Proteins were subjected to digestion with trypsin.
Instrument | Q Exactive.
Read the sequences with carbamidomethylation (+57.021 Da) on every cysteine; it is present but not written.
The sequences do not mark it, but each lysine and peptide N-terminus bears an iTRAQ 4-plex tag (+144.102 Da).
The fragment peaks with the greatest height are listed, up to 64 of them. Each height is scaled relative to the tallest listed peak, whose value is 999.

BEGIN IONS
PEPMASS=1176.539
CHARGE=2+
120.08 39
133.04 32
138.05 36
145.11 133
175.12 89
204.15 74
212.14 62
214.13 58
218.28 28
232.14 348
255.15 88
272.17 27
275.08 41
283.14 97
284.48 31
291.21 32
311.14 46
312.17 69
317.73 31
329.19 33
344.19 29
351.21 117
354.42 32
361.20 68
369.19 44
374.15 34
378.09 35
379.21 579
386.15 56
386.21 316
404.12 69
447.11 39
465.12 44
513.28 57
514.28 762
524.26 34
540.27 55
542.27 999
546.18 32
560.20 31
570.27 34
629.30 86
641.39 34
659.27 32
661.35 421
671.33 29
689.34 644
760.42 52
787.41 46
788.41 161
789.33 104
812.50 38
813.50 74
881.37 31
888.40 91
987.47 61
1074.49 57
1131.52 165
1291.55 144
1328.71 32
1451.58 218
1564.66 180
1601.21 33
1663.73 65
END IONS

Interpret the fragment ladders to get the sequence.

Since the precursor at m/z 1176.539 has charge 2+, its neutral mass is 2351.063 Da.

y ladder (C-terminus first), start = water + proton (19.018):
y1 175.12: +156.10 = R
y2 272.17: +97.05 = P
y3 329.19: +57.02 = G
y4 386.21: +57.02 = G
y6 629.30: +243.09 = maybe D + Q, or E + N, or G + W; order not shown
y7 789.33: +160.03 = C(+57.02)
y8 888.40: +99.07 = V
y9 987.47: +99.07 = V
y10 1074.49: +87.02 = S
y11 1131.52: +57.03 = G
y12 1291.55: +160.03 = C(+57.02)
y13 1451.58: +160.03 = C(+57.02)
y14 1564.66: +113.08 = L/I
y15 1663.73: +99.07 = V
What remains between the final y ion and the whole peptide (MH+)? 688.34 = a gap that this step does not resolve

b series, N-terminal residue first, counted from a proton (1.007):
b1 232.14: +231.13 = S with the terminal +144.10
b2 379.21: +147.07 = F
b3 542.27: +163.06 = Y
b4 689.34: +147.07 = F
b5 788.41: +99.07 = V

That gives SFYFVLCCGSVVC(243.09 Da)GGPR; these steps do not settle the rest. Read L as L or I.

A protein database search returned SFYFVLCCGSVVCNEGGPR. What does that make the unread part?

243.09 = NE (calculated 243.086)
The peptide's calculated mass is 2351.062 Da.

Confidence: secure
Peaks accounted for: 120.08 F immonium, 133.04 C(cam) immonium, 145.11 whole tag, 175.12 y1, 204.15 a1, 232.14 b1, 255.15 y2-NH3, 272.17 y2, 275.08 internal CN, 283.14 internal FY-CO, 311.14 internal FY, 312.17 y3-NH3, 329.19 y3, 351.21 a2, 361.20 b2-H2O, 369.19 y4-NH3, 374.15 internal VCN, 378.09 internal CCG, 379.21 b2, 386.21 y4, 404.12 internal CNE, 465.12 internal CCGS, 514.28 a3, 524.26 b3-H2O, 542.27 b3, 629.30 y6, 661.35 a4, 671.33 b4-H2O, 689.34 b4, 760.42 a5, 788.41 b5, 789.33 y7, 888.40 y8, 987.47 y9, 1074.49 y10, 1131.52 y11, 1291.55 y12, 1451.58 y13, 1564.66 y14, 1663.73 y15